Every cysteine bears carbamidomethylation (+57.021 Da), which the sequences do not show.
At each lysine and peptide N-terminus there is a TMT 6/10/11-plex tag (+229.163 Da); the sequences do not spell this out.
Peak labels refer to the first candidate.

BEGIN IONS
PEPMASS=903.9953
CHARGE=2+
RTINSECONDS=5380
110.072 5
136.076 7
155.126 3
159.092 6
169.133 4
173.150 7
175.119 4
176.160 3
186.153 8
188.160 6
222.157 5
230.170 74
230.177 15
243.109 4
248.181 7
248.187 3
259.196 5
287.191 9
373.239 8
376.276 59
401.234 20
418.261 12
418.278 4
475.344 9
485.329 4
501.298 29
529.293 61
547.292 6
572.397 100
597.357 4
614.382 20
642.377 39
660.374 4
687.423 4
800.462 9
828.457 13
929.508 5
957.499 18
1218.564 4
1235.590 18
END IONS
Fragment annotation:
376.276	y1
475.344	y2
572.397	y3
687.423	y4
287.191	b1
401.234	b2
529.293	b3
642.377	b4
828.457	b5
957.499	b6
1235.590	b8
1218.564	b8-NH3
259.196	a1
373.239	a2
501.298	a3
614.382	a4
800.462	a5
929.508	a6
243.109	internal-NQ
136.076	imm Y
159.092	imm W
230.170	tag ion
Candidates, best first: {"GNQLWEYDPVK": "99%"}
PTMs: only the fixed ones; Calculated mass: 1805.9718 Da; Share of listed intensity explained: 83%; Bonds covered: 10 of 10; From protein: Polypeptide N-acetylgalactosaminyltransferase 1 (GALNT1, Q10472); Residues whose order the peaks leave open: none

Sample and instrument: Sampled organism(s): Homo sapiens. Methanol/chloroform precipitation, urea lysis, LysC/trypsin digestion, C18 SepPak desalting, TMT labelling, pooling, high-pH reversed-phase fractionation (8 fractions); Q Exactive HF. Recorded for this sample: run type: fraction series; material: cells; fraction: 4. The digest was prepared with trypsin. The spectra come from Q Exactive HF, and fragmentation was by HCD.